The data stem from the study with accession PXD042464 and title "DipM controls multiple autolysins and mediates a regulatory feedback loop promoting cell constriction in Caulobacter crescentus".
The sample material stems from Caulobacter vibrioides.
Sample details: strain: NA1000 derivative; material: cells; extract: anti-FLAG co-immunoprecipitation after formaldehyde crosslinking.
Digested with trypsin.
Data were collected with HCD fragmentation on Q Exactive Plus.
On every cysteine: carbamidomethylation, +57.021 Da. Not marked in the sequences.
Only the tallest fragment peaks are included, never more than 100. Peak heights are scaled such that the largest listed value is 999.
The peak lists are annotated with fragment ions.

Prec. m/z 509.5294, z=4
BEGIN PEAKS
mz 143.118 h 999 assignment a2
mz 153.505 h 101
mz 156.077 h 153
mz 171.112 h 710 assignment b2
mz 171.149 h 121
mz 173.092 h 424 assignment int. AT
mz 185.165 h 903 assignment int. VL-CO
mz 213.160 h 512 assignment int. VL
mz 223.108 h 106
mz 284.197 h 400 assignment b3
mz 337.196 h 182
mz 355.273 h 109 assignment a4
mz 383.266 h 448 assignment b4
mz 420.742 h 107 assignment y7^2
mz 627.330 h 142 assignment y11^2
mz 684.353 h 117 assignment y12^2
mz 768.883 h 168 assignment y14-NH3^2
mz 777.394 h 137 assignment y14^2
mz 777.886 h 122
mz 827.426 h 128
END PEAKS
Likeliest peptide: AVLVVADNDNALLRDATHK (prob. 0.90)
Molecular formula: C87H147N27O29; Calculated monoisotopic mass: 2034.0858 Da; Precursor mass error: +1.3 ppm; Bonds covered: 7 of 18; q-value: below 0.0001; From protein: Electron transfer flavoprotein subunit alpha (CCNA_00763, A0A0H3C7R1); Protein positions: 2-20